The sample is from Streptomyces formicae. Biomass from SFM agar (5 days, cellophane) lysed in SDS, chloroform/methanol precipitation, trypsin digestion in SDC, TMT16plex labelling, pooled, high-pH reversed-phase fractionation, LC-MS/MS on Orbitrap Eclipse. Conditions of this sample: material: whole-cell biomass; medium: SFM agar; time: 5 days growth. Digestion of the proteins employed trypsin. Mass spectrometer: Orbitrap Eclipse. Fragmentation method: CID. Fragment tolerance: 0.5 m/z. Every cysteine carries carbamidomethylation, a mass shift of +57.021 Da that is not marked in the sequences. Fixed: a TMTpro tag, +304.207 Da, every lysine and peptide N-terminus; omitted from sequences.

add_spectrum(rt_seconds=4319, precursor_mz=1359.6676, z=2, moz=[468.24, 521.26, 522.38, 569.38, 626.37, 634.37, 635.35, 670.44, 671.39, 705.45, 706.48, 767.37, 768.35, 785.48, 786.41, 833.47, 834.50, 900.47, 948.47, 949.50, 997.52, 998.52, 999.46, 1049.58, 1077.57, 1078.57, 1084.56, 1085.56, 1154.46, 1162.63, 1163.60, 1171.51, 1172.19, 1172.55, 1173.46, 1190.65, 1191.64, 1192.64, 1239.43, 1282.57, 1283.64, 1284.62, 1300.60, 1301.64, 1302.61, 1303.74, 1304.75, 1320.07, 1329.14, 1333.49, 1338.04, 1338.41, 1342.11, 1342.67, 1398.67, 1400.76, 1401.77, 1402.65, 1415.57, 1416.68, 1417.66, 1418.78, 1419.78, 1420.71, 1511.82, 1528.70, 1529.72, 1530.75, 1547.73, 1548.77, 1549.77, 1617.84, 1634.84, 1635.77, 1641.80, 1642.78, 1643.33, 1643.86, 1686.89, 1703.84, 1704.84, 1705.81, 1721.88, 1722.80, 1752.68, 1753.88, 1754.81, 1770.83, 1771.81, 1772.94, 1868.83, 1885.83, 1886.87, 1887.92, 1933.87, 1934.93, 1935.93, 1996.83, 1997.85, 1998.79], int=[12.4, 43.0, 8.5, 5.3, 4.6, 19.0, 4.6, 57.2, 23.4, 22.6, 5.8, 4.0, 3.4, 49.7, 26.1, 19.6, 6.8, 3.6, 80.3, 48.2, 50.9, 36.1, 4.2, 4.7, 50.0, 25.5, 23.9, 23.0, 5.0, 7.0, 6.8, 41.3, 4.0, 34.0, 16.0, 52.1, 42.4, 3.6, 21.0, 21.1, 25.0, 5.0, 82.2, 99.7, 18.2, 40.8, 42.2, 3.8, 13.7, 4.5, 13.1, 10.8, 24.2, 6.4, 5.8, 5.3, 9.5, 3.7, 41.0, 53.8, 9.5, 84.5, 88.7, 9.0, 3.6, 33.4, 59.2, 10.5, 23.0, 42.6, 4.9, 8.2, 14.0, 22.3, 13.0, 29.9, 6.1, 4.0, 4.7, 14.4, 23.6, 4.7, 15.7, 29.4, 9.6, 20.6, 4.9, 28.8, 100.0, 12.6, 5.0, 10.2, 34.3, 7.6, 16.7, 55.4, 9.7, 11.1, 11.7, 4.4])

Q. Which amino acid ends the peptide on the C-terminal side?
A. It is arginine (R).

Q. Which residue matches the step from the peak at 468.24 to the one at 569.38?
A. Here the gap is 101.14, a match for threonine (T) with its residue mass of 101.05.

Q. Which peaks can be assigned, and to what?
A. 1419.78 = b10+ isotope; 1418.78 = b10+; 1300.60 = y12+; 948.47 = b6+; 670.44 = y6+; 1190.65 = b8+; 997.52 = y9+; 1077.57 = b7+; 785.48 = y7+; 949.50 = b6+ isotope; 521.26 = b2+; 1191.64 = b8+ isotope; 1171.51 = y11+; 1415.57 = y13+; 1303.74 = b9+; 998.52 = y9+ isotope; 1528.70 = y14+; 1770.83 = y16+; 786.41 = y7+ isotope; 1078.57 = b7+ isotope; 1283.64 = y12-NH3+; 1084.56 = y10+; 1704.84 = b13-NH3+; 671.39 = y6+ isotope; 1547.73 = b11+; 705.45 = b4+; 1282.57 = y12-H2O+; 1753.88 = y16-NH3+; 833.47 = b5+; 634.37 = b3+; 1933.87 = b15+; 1721.88 = b13+; 1703.84 = b13-H2O+; 1634.84 = b12+; 1641.80 = y15+; 468.24 = y4+; 1997.85 = y18-NH3+ isotope; 1996.83 = y18-NH3+; 1885.83 = y17+; 1401.77 = b10-NH3+; 522.38 = b2+ isotope; 1617.84 = b12-NH3+; 1162.63 = a8+; 834.50 = b5+ isotope; 1398.67 = y13-NH3+; 706.48 = b4+ isotope; 1400.76 = b10-H2O+; 569.38 = y5+; 1284.62 = y12-NH3+ isotope; 1154.46 = y11-NH3+; 1868.83 = y17-NH3+; 1754.81 = y16-NH3+ isotope; 1049.58 = a7+; 1705.81 = b13-NH3+ isotope; 635.35 = b3+ isotope; 767.37 = y7-H2O+; 1402.65 = b10-NH3+ isotope; 900.47 = y8+; 1511.82 = y14-NH3+

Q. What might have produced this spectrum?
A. TDLAQDEILDESSPDDTTPVPR
Match confidence: 99%

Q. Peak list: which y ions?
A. y4, y5, y6, y7, y8, y9, y10, y11, y12, y13, y14, y15, y16 and y17.